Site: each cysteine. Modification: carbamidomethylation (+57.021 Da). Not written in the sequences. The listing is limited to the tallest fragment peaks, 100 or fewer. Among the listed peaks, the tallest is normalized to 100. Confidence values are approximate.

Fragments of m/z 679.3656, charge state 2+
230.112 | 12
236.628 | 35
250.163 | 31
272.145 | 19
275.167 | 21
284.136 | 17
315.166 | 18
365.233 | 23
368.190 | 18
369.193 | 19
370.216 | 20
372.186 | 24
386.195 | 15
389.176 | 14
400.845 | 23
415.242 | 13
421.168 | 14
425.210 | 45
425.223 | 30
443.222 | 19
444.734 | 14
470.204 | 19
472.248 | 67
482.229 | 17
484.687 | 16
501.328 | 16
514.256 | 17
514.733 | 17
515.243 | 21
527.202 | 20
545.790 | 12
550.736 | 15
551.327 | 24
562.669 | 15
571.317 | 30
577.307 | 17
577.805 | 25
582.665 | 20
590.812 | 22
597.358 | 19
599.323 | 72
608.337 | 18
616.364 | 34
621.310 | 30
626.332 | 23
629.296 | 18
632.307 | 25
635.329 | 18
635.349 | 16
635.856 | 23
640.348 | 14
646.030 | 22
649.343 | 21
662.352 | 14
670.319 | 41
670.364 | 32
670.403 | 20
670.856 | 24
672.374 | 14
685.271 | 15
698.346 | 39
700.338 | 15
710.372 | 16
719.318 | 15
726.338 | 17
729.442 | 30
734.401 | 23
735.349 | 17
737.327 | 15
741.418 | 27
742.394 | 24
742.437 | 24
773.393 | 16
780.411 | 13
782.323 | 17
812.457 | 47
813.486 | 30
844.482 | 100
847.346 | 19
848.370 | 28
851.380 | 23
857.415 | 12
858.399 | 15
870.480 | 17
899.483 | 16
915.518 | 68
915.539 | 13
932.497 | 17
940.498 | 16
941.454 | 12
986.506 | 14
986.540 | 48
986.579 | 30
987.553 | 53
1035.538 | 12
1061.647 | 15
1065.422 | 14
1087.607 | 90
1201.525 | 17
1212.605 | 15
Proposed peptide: AAQTAADLDLIGAK
Est. probability: 0.99
PTMs: none | Formula: C58H100N16O21 | Calculated mass: 1356.7249 Da | Precursor error: -6.1 ppm | Cleavages seen: 9 of 13 | Observed mass: 1356.717 Da | Residues the ladder does not order: G12-K14
Peak identities: {"y8": 844.482, "y11": 1087.607, "y12-H2O++": 599.323, "y9": 915.518, "y10": 986.540, "b5-H2O": 425.210, "y6": 616.364, "prec-H2O++": 670.364, "y7": 729.442, "b4": 372.186, "prec-NH3++": 670.856, "y7++": 365.233, "y3": 275.167, "b5": 443.222, "y12++": 608.337, "b7": 629.296, "y13-NH3++": 635.329, "b6": 514.256, "b9": 857.415}

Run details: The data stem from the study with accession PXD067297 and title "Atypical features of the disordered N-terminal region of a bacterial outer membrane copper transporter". Sample species: Caulobacter vibrioides NA1000. Recorded for this sample: strain: NA1000; medium: PYE. Protease: trypsin. Acquisition instrument: timsTOF Pro.